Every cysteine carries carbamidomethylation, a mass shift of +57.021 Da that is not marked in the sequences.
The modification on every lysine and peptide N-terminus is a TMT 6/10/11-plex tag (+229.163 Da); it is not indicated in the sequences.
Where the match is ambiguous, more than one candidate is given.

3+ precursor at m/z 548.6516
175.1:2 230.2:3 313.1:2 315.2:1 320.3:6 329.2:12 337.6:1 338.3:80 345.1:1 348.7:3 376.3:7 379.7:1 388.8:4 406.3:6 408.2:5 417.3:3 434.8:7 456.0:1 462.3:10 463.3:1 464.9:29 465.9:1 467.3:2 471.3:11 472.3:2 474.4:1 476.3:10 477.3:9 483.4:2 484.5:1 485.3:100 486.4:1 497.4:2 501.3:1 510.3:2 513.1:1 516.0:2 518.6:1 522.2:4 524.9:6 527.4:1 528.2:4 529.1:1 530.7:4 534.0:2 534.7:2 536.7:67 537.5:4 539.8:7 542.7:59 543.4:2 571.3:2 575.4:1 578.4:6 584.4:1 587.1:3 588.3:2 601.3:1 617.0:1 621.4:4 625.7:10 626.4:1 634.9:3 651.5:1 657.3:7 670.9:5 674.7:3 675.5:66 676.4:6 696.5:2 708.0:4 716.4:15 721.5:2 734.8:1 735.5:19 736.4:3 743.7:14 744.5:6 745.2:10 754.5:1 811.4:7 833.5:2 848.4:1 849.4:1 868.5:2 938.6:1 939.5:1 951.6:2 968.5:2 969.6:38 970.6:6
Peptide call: VPAQAN(+0.98)GTPTTK, probability 99%
Modified residues: deamidation on N6
Chemical formula: C66[13C]8H124N16[15N]2O23
Intensity explained: 56%
Backbone bonds with an ion: 8 of 11
Source protein: Myb-binding protein 1A (MYBBP1A, Q9BQG0)
Location: 1220-1231
Taxon: Homo sapiens
Measured neutral mass: 1642.933 Da
Order taken from the database: P2-A3, Q4-N6
Matched peaks:
| m/z | ion |
|---|---|
| 376.3 | y1 |
| 477.3 | y2 |
| 578.4 | y3 |
| 675.5 | y4 |
| 338.3 | y4 2+ |
| 388.8 | y5 2+ |
| 417.3 | y6 2+ |
| 329.2 | b1 |
| 497.4 | b3 |
| 811.4 | b6 |
| 406.3 | b6 2+ |
| 434.8 | b7 2+ |
| 969.6 | b8 |
| 485.3 | b8 2+ |
| 634.9 | b11 2+ |
| 476.3 | b8-H2O 2+ |
| 542.7 | prec-H2O 3+ |
| 676.4 | y4 M+1 |
| 970.6 | b8 M+1 |

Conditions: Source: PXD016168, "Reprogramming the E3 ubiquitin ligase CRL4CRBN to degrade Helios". Sample source (organism): Homo sapiens. Experimental condition: run type: fraction series; strain: Jurkat; material: cells; health: T-cell acute lymphoblastic leukemia cell line; time: 4 hours; tmt channels: vehicle (DMSO) x3, ALV1 1 µM, ALV2 1 µM; fraction: 8. Enzyme used for proteolysis: trypsin. Fragmentation: CID; instrument: Orbitrap Fusion Lumos. Fragment tolerance: 0.5 m/z.